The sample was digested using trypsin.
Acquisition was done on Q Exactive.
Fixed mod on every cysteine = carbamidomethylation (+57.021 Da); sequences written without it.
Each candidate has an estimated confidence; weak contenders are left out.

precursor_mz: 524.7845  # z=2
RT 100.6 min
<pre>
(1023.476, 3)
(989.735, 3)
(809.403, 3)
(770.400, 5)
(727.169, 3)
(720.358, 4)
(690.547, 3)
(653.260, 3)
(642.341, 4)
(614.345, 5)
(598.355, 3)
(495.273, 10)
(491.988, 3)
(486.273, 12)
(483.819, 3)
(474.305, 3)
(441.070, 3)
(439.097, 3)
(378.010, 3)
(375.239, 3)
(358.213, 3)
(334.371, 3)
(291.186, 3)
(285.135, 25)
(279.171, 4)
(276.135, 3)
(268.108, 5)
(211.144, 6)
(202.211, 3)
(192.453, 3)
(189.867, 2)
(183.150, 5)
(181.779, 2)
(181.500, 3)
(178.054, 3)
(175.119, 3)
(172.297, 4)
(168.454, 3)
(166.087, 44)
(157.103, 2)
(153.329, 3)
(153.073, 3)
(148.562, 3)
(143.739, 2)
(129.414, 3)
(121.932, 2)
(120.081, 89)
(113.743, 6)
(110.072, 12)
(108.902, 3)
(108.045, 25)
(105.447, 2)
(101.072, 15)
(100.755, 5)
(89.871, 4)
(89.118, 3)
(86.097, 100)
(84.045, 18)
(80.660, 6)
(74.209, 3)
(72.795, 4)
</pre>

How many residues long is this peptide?
It has 8 residues.

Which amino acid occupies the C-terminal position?
Residue: phenylalanine (F).

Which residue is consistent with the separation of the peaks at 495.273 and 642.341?
The gap comes to 147.068. The residue that fits is phenylalanine (F), residue mass 147.068.

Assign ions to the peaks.
Imm-Q-NH3 84.05, Imm-L/I 86.10, Imm-Q 101.07, Imm-H 110.07, Imm-F 120.08, y1 166.09, PL-CO internal 183.15, PL internal 211.14, FQ internal 276.14, y2 279.17, b2 285.14, PLF internal 358.21, PLFQ internal 486.27, b4 495.27, a5 614.35, b5 642.34, b6 770.40

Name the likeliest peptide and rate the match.
FHPLFQLF (almost certain, 98%)